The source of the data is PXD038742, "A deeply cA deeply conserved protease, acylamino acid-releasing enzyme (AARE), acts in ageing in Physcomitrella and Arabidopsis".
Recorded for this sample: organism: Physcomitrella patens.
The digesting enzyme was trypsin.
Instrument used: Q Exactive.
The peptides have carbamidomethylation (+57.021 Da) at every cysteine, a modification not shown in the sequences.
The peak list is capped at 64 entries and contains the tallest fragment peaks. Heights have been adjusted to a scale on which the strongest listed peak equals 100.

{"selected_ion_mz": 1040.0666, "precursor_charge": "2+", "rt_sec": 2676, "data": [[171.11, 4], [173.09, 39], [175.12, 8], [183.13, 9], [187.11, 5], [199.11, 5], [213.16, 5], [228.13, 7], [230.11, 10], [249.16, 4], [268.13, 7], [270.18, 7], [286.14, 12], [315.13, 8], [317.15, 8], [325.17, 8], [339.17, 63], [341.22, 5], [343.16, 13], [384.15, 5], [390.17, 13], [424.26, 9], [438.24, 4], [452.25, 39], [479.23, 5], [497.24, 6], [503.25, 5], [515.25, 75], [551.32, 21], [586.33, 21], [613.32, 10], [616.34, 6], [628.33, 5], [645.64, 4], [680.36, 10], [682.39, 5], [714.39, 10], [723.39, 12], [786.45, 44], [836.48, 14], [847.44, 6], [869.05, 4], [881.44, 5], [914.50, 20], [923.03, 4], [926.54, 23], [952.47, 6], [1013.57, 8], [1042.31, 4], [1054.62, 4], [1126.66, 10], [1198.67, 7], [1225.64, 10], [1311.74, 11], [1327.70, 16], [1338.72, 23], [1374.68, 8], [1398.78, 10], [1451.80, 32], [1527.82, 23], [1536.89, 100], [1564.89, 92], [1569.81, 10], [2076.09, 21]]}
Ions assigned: {"y2": 173.09, "y3": 230.11, "y4": 317.15, "y6": 515.25, "y7": 628.33, "b7": 723.39, "b8": 836.48, "b11": 1225.64, "b11^2": 613.32, "b12": 1338.72, "b13": 1451.80, "b14": 1564.89, "y6-18": 497.24, "a14": 1536.89, "int(PTS-18)": 268.13, "int(PTS)": 286.14, "int(VQL)": 341.22, "int(PTSG)": 343.16, "int(PYE)": 390.17, "int(LPYE)": 503.25, "int(PYELL)": 616.34}
Shortlist:
1) NRAGPVQLPYELLIPTSGPG	highly likely, 90%
Elemental formula: C94H151N25O28
Theoretical neutral mass: 2078.1160 Da
Intensity explained: 49%
Cleavages seen: 9 of 19
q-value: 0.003
Precursor neutral mass: 2078.119 Da
Stretches of unproven order: N1-Q7, P9-E11, P15-T16, P19-G20